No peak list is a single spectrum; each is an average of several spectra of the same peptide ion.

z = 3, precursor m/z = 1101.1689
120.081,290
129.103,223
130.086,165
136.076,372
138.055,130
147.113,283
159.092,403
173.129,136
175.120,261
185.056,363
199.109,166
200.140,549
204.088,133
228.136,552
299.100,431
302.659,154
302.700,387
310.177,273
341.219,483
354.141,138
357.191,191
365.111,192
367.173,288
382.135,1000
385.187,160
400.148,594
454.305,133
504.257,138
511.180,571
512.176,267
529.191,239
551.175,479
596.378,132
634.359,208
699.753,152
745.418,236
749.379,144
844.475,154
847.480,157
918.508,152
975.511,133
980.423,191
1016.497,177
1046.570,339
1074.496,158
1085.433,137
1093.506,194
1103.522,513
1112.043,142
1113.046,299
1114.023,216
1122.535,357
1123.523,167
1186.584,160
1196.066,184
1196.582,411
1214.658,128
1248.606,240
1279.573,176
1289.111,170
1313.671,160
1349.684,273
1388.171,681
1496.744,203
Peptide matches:
1. SN(+0.98)N(+0.98)TEPTWFPDSQN(+0.98)LAFTSDQAGRPQVYK	75%
2. SNN(+0.98)TEPTWFPDSQ(+0.98)N(+0.98)LAFTSDQAGRPQVYK	5%
3. SN(+0.98)NTEPTWFPDSQ(+0.98)N(+0.98)LAFTSDQAGRPQVYK	5%
From protein: Tol-Pal system protein TolB (tolB, P0A855) | Position in protein: 288-316 | Organism: Escherichia coli
Peaks accounted for for the leading candidate:
  120.081 imm. F
  129.103 y1-H2O+
  130.086 y1-NH3+
  136.076 imm. Y
  147.113 y1+
  159.092 imm. W
  185.056 b2-H2O+
  310.177 y2+
  367.173 PTW-H2O internal
  385.187 PTW internal
  634.359 y5+
  847.480 y7+
  918.508 y8+
  1046.570 y9+
  1103.522 y20-NH3++
  1112.043 y20++
  1349.684 y12+
  1496.744 y13+

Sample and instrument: The material is from Escherichia coli. Fragmentation | HCD.